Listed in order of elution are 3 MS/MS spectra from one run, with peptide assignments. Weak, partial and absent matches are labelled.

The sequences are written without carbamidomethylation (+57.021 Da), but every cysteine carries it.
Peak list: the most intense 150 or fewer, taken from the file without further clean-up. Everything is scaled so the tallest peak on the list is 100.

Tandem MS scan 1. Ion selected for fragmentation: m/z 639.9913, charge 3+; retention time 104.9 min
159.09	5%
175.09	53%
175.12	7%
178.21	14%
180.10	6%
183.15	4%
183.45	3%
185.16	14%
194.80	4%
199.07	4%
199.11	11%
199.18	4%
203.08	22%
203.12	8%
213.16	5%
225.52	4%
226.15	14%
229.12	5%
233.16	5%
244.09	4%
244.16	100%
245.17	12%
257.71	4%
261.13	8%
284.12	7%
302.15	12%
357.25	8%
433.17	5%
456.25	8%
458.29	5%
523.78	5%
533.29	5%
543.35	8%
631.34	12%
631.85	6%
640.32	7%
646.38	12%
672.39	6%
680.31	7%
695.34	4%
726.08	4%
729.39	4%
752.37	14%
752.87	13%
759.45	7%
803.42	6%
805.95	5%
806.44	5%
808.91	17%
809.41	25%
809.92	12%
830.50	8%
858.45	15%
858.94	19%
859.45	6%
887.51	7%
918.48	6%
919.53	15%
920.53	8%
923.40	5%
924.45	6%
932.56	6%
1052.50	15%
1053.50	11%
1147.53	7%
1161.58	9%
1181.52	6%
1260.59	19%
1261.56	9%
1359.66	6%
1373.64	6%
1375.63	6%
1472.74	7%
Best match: AMVLNEVDKDMESVIPK (99%)
Elemental formula: C82H140N20O28S2; Error: -3.5 ppm; Bond coverage: 11 of 16; Protein: Oxysterol-binding protein-related protein 1 (OSBPL1A, Q9BXW6); Residues: 853-869
Annotated peaks: 244.16 y2, 357.25 y3, 543.35 y5, 672.39 y6, 803.42 y7, 523.78 y9^2, 1161.58 y10, 695.34 y12^2, 752.37 y13^2, 808.91 y14^2, 858.45 y15^2, 203.08 b2, 302.15 b3, 1375.63 b12, 226.15 y2-H2O, 175.09 a2, 185.16 int(VL-CO), 213.16 int(VL), 229.12 int(EV), 244.09 int(NE), 456.25 int(VLNE), 245.17 y2 isotope, 752.87 y13^2 isotope, 809.41 y14^2 isotope, 809.92 y14^2 2nd isotope

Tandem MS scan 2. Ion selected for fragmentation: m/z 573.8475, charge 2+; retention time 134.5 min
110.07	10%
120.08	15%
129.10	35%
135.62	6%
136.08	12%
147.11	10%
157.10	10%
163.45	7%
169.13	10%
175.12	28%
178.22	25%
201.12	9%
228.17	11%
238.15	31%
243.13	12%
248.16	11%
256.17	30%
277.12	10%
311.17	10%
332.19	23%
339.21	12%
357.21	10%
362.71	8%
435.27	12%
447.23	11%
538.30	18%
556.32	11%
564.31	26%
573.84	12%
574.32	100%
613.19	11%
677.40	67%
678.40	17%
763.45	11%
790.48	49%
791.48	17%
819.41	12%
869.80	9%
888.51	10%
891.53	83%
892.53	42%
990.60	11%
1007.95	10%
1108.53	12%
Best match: (+27.99)-KVTILELFR (85%)
Elemental formula: C54H91N13O14; Error: -0.3 ppm; Bond coverage: 7 of 8; Protein: Solute carrier family 2, facilitated glucose transporter member 1 (SLC2A1, P11166); Residues: 256-264
Annotated peaks: 175.12 y1, 435.27 y3, 564.31 y4, 677.40 y5, 339.21 y5^2, 790.48 y6, 891.53 y7, 990.60 y8, 157.10 b1, 256.17 b2, 357.21 b3, 238.15 b2-H2O, 129.10 a1, 228.17 a2, 573.84 p^2, 201.12 int(VT), 243.13 int(LE), 120.08 F immonium, 678.40 y5 isotope, 791.48 y6 isotope, 892.53 y7 isotope

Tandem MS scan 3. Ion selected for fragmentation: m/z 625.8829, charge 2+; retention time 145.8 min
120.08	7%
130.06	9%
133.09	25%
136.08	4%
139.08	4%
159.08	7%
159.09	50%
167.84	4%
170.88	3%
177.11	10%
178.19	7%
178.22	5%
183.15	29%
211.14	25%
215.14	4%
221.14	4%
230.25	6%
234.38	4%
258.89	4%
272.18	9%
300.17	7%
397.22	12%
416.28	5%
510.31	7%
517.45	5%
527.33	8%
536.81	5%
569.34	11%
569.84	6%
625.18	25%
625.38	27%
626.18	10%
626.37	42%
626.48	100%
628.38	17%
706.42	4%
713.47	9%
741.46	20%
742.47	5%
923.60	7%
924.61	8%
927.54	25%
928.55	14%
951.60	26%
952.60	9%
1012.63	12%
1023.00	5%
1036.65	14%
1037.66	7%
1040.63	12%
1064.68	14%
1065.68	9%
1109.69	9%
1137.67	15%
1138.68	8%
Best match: IPLWLTGS(-18.01)LLR (80%)
Annotated peaks: 527.33 y5, 628.38 y6, 741.46 y7, 927.54 y8, 1040.63 y9, 1137.67 y10, 569.34 y10^2, 211.14 b2, 510.31 b4, 706.42 b6-H2O, 183.15 a2, 159.08 int(TG), 272.18 int(LW-CO), 300.17 int(LW), 397.22 int(PLW), 159.09 W immonium, 569.84 y10^2 isotope, 742.47 y7 isotope, 1138.68 y10 isotope

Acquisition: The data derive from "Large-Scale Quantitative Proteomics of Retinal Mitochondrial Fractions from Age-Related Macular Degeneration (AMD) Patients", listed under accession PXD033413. The origin of the sample is Homo sapiens. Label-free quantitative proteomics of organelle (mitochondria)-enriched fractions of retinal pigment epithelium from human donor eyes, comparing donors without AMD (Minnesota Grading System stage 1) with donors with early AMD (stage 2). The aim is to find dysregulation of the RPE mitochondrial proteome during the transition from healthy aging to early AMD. The sample: material: retinal pigment epithelium, organelle-enriched fraction; clinical group: early AMD (Minnesota Grading System stage 2). Cleaved with trypsin. Acquisition was done on Orbitrap Fusion Lumos.